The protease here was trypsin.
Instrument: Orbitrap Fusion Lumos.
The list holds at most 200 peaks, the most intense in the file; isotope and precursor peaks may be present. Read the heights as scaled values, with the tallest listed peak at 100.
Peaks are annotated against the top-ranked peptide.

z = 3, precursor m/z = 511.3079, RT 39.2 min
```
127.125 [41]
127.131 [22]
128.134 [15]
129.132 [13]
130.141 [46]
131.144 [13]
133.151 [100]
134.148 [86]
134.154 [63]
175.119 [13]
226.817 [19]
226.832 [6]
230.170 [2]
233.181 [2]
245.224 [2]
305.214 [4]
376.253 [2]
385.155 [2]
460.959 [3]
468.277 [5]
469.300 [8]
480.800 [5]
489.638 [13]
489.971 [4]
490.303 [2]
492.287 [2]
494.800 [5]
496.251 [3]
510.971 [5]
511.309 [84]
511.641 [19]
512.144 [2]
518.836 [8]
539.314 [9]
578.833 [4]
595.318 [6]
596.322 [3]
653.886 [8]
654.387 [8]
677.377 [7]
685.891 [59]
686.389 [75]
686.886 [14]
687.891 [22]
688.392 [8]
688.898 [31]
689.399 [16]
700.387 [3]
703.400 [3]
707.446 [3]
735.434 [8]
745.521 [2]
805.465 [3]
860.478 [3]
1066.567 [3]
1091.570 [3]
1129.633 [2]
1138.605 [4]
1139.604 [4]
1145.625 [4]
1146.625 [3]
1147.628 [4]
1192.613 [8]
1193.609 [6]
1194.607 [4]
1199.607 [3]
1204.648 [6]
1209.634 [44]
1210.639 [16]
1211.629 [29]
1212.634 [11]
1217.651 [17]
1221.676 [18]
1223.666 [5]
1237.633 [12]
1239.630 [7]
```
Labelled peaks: 175.119 y1+, 496.251 y4+, 595.318 y5+, 578.833 y7++, 376.253 b1+, 469.300 b3++, 518.836 b4++, 511.309 precursor+++, 305.214 intact tag, 127.125 reporter, 127.131 reporter, 128.134 reporter, 129.132 reporter, 130.141 reporter, 131.144 reporter, 133.151 reporter, 134.148 reporter, 134.154 reporter, 511.641 precursor+++ iso1, 596.322 y5+ iso1
Ranking:
#1 [TMTpro]-AK[TMTpro]EVYSAR (85%)
#2 something unlisted (15%)
Modified residues: a TMTpro tag on the N-terminus and a TMTpro tag on K2
Molecular formula: C56[13C]14H116N14[15N]4O19
Matched intensity: 49%
Backbone bonds with an ion: 4 of 7
Precursor neutral mass: 1530.902 Da
Residues whose order the peaks leave open: K2-E3, Y5-A7